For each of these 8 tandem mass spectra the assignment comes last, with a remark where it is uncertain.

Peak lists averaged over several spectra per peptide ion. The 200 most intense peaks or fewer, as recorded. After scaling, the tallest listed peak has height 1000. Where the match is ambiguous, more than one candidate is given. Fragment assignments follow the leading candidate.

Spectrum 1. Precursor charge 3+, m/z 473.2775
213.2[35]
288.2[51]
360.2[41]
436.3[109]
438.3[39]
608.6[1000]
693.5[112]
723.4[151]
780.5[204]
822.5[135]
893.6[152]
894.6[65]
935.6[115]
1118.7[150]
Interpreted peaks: y6 = 693.5, y7 = 780.5, y8 = 893.6, y10 = 1118.7, y11 2+ = 608.6, y8-H2O 2+ = 438.3, y8 isotope = 894.6
Sequence: MAPPQISAEVL(+6)KK
Estimated probability: 0.90

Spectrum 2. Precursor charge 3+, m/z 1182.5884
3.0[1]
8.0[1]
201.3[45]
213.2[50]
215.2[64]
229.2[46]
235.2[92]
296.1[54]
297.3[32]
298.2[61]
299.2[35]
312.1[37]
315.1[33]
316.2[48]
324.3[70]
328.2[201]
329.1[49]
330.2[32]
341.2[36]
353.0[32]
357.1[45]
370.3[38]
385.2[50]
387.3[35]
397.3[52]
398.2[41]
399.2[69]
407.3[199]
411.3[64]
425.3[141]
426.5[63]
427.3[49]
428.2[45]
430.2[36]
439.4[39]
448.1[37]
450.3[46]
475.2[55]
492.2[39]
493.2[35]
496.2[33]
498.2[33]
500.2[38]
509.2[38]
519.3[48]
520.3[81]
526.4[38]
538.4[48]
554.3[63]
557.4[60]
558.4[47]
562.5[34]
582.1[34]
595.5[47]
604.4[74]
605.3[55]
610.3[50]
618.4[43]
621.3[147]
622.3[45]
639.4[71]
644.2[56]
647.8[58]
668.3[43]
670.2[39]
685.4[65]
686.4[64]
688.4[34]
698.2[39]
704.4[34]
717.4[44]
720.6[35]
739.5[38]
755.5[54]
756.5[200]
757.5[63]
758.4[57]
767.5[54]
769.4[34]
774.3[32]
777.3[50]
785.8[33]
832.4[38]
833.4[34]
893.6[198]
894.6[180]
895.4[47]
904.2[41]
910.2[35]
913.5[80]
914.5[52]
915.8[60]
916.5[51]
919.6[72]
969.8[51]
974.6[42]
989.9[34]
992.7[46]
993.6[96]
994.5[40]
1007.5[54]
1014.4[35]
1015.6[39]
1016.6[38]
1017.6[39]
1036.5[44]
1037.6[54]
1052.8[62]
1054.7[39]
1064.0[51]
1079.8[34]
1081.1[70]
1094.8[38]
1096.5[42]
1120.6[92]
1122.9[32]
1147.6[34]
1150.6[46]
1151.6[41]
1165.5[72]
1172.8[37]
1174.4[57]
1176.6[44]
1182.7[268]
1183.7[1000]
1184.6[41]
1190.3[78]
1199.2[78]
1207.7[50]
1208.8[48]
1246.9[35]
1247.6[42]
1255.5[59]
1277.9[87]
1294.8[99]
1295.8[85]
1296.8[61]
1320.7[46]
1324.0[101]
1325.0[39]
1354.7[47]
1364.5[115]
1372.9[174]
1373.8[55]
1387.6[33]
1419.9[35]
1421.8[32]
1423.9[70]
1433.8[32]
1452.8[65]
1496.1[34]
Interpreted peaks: y3 = 387.3, y5 = 557.4, y6 = 685.4, y7 = 756.5, y8 = 893.6, y9 = 992.7, y10 = 1120.6, y11 = 1207.7, y12 = 1294.8, y13 = 1423.9, y20 2+ = 1064.0, y23 2+ = 1199.2, y25 2+ = 1324.0, y26 2+ = 1372.9, b3 = 324.3, b4 = 425.3, b5 = 538.4, b6 = 639.4, b9 = 1036.5, b12 = 1320.7, b13 = 1419.9, b24 2+ = 1277.9, y3-NH3 = 370.3, y9-H2O = 974.6, b4-H2O = 407.3, b5-H2O = 520.3, a4 = 397.3, parent-H2O 3+ = 1176.6, y7 isotope = 757.5, y11 isotope = 1208.8, y12 isotope = 1295.8
Sequence: Q(pyro)IVTLTYPHIGNVGTN(deam)DADEESSQVHAQGLVIR
Estimated probability: 0.95
Other contenders: Q(pyro)IVTLTYPHIGN(deam)VGTNDADEESSQVHAQGLVIR (confidence 0.05)

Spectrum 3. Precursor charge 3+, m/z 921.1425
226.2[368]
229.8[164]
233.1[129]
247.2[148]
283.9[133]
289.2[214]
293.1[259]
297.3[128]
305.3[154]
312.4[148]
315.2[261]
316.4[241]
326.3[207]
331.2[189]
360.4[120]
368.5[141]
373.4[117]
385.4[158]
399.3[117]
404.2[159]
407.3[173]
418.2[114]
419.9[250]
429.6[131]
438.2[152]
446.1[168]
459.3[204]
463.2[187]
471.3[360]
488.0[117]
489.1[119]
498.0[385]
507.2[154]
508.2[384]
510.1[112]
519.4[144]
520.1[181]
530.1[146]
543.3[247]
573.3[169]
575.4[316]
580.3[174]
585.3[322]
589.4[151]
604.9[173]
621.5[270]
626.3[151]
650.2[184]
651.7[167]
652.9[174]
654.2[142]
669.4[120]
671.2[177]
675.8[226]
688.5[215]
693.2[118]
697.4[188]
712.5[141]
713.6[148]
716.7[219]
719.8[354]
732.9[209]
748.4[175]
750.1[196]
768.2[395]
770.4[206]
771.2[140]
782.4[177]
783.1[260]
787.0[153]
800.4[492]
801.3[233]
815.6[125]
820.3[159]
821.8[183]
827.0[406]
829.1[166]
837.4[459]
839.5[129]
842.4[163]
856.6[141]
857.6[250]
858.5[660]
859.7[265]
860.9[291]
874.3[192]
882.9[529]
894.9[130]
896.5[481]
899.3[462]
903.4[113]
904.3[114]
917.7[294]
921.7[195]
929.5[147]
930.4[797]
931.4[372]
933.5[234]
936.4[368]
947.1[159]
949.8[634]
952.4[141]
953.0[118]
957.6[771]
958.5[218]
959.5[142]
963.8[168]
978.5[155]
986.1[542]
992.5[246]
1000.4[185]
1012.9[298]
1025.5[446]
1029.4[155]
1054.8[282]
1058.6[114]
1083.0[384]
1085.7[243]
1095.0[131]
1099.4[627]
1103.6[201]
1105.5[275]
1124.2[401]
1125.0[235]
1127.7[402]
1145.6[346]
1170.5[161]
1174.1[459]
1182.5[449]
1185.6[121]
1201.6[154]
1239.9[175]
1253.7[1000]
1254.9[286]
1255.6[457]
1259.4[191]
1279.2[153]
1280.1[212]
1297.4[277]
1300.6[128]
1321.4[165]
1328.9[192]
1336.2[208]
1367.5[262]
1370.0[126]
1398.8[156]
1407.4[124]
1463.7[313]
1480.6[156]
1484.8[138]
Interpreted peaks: y4 = 508.2, y5 = 621.5, y9 = 1025.5, y11 = 1253.7, y12 = 1367.5, y18 2+ = 952.4, b5 = 543.3, b8 = 858.5, b9 = 957.6, b12 = 1182.5, b22 2+ = 1127.7, y7-H2O = 837.4, a3 = 315.2, b9 isotope = 958.5, y11 isotope = 1254.9
Sequence: RGESLPAFVPAGPDNPMGLYAIYIGR
Estimated probability: 0.90

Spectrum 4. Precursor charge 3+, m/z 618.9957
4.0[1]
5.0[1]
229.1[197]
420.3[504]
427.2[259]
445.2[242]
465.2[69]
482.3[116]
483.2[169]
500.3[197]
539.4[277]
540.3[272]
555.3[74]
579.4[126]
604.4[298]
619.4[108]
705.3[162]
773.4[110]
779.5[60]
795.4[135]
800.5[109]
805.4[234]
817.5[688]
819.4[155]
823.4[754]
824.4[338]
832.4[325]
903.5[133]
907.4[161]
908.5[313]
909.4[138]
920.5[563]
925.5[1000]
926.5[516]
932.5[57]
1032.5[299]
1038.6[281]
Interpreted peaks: y3 = 420.3, y4 = 539.4, y8 = 925.5, y9 = 1038.6, b7 = 817.5, y8-NH3 = 908.5, b7-NH3 = 800.5, b9-H2O 2+ = 500.3, y8-NH3 isotope = 909.4, y8 isotope = 926.5
Sequence: MKDIDTLISNNAL(+6)WSK
Estimated probability: 0.90

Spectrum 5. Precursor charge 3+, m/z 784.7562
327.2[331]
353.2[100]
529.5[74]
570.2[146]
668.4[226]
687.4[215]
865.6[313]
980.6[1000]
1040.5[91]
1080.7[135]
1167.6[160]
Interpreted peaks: y8 = 865.6, y9 = 980.6, b6 2+ = 353.2, b10 2+ = 529.5, b10-H2O = 1040.5
Sequence: QFLTLTPAGEQSVDFANPL(+6)AVK
Estimated probability: 0.60

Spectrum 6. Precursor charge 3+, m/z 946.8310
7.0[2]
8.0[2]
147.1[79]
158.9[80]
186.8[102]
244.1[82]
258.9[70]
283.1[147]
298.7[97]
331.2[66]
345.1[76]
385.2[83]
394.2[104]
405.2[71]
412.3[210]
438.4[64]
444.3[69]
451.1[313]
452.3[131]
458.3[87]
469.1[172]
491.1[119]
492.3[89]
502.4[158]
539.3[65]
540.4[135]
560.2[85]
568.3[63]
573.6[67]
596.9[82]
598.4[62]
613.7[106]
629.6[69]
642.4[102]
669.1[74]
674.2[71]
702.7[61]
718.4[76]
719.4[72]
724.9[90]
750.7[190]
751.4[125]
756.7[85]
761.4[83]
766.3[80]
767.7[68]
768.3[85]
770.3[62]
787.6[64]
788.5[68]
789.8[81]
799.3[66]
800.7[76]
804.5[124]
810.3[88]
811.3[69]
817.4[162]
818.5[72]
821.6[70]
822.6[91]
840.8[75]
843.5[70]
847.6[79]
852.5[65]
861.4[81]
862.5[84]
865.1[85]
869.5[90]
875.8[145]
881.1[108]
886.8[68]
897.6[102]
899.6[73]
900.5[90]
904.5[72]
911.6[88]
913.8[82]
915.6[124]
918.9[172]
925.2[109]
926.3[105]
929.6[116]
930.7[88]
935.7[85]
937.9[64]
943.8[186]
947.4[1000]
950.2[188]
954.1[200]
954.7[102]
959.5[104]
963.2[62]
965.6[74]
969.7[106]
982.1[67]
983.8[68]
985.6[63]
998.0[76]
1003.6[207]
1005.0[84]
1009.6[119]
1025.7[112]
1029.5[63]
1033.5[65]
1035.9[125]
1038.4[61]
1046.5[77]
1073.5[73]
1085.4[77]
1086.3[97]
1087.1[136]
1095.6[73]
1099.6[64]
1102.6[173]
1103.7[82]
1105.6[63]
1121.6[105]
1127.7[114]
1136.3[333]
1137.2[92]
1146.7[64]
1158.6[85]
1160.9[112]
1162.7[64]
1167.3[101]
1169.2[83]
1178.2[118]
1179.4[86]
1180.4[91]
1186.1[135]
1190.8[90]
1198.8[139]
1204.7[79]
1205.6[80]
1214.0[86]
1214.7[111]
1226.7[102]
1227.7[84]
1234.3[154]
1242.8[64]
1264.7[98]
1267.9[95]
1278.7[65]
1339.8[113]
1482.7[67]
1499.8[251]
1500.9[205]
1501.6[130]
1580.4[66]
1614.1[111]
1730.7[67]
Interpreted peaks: y1 = 147.1, y4 = 502.4, y7 = 817.4, y8 = 1003.6, y9 = 1102.6, y13 = 1499.8, y13 2+ = 750.7, y15 2+ = 875.8, y16 2+ = 943.8, y18 2+ = 1035.9, y19 3+ = 724.9, y20 2+ = 1136.3, y21 2+ = 1186.1, y23 2+ = 1264.7, b5 = 412.3, b6 = 469.1, b7 = 568.3, b9 = 768.3, b13 = 1226.7, b13 2+ = 613.7, b14 = 1339.8, b17 2+ = 804.5, b19 2+ = 918.9, b23 2+ = 1169.2, y8-H2O = 985.6, b5-H2O = 394.2, Imm-W = 158.9, y7 isotope = 818.5, y9 isotope = 1103.7, b13 isotope = 1227.7, y13 isotope = 1500.9
Sequence: Q(pyro)AGATGVVTALHHIPNGEVWSVEEILK
Estimated probability: 0.99

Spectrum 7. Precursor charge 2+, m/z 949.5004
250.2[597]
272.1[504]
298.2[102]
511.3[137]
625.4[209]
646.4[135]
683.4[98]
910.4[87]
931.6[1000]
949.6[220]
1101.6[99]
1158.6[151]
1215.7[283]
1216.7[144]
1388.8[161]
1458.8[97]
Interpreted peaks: y5 = 646.4, y8 = 931.6, y10 = 1101.6, y11 = 1158.6, y12 = 1215.7, y15 = 1458.8, b3 = 272.1, b6 = 511.3, b8 = 683.4, y12 isotope = 1216.7
Sequence: AEAAPAATGGGIPGML(+6)PWPK
Estimated probability: 0.90

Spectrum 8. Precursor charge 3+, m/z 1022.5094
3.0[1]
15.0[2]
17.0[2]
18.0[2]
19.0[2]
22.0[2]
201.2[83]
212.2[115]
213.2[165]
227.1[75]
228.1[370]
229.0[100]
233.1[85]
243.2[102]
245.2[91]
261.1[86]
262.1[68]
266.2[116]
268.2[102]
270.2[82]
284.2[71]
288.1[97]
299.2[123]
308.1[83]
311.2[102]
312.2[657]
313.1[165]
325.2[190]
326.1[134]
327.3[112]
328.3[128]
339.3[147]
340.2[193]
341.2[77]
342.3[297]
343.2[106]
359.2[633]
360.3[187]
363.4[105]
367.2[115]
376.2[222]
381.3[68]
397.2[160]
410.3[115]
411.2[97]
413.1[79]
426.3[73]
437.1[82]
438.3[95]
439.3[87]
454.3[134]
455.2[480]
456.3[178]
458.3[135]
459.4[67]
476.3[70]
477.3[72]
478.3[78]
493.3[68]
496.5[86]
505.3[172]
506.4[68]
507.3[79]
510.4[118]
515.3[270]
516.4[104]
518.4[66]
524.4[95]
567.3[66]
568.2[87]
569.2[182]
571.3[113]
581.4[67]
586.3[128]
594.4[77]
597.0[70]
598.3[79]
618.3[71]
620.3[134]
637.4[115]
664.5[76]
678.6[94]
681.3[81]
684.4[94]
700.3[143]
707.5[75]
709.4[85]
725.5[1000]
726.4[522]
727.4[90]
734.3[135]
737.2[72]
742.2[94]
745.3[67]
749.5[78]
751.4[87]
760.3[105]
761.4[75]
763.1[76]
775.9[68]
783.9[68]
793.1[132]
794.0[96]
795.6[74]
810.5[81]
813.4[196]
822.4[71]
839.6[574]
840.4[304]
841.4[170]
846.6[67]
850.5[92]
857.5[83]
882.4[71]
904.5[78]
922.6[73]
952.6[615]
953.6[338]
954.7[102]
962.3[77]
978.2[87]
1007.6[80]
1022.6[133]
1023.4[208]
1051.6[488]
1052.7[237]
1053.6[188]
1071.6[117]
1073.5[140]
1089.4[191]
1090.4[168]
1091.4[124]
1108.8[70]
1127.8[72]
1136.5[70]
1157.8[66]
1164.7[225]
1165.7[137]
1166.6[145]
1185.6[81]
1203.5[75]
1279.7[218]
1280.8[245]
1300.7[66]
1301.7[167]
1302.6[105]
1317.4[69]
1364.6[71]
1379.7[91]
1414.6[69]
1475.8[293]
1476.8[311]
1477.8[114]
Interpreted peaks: y3 = 359.2, y4 = 458.3, y5 = 515.3, y7 = 725.5, y7 2+ = 363.4, y8 = 839.6, y9 = 952.6, y10 = 1051.6, y11 = 1164.7, y12 = 1279.7, y14 = 1475.8, y27 2+ = 1476.8, b2 = 228.1, b3 = 325.2, b4 = 438.3, b5 = 567.3, b7 = 813.4, b9 = 1073.5, y7-H2O = 707.5, y8-NH3 = 822.4, b3-NH3 = 308.1, b12-H2O = 1414.6, a4 = 410.3, a8 = 882.4, y3 isotope = 360.3, y5 isotope = 516.4, y7 isotope = 726.4, y8 isotope = 840.4, y9 isotope = 953.6, y10 isotope = 1052.7, y11 isotope = 1165.7
Sequence: INPIEDMPYDEN(deam)GTPVDIVLNPLGVPSR
Estimated probability: 0.95

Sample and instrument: The sample comes from Escherichia coli. Fragmentation used: HCD. Expect fragment mass errors of up to 0.5 m/z.